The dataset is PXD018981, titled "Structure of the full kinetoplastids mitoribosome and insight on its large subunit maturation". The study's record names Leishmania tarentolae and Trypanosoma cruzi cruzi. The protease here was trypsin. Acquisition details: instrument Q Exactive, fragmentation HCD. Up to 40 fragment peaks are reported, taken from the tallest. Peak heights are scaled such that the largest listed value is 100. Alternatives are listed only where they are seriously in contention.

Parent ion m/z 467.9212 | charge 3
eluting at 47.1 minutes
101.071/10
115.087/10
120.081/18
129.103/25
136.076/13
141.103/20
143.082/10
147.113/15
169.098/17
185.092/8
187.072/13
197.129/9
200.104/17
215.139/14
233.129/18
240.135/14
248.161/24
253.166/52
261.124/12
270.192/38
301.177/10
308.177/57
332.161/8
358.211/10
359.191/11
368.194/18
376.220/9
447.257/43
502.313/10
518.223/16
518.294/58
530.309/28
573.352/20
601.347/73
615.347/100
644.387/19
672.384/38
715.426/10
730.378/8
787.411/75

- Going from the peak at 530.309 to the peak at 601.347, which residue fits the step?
  Difference 71.038, in line with alanine (A) (residue mass 71.037).

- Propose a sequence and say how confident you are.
  LRPYAADPAAQTK
Confidence in the match: near certain, 99%

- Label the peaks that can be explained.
  101.07 (Imm-Q), 115.09 (int. AA-CO), 129.10 (y1-H2O), 136.08 (Imm-Y), 141.10 (int. PA-CO), 143.08 (int. AA), 147.11 (y1), 169.10 (int. PA), 187.07 (int. AD), 200.10 (int. AQ), 233.13 (int. PY-CO), 240.14 (int. PAA), 248.16 (y2), 253.17 (b2-NH3), 261.12 (int. PY), 270.19 (b2), 301.18 (b5^2), 308.18 (y6^2), 332.16 (int. PYA), 358.21 (y3-H2O), 359.19 (y3-NH3), 368.19 (int. PAAQ), 376.22 (y3), 447.26 (y4), 502.31 (a4), 518.22 (int. PYAAD), 518.29 (y5), 530.31 (b4), 573.35 (a5), 601.35 (b5), 615.35 (y6), 644.39 (a6), 672.38 (b6), 730.38 (y7), 787.41 (b7)

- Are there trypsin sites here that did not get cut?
  No missed sites.

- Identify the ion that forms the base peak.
  The ion y6 accounts for m/z 615.347: the last 6 residues (PAAQTK), charge 1+.

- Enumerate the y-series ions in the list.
  y1, y2, y3, y4, y5, y6 and y7.

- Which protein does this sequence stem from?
  Uncharacterized protein (LtaPh_2209500, A0A640KGX4, Leishmania tarentolae), residues 288 to 300.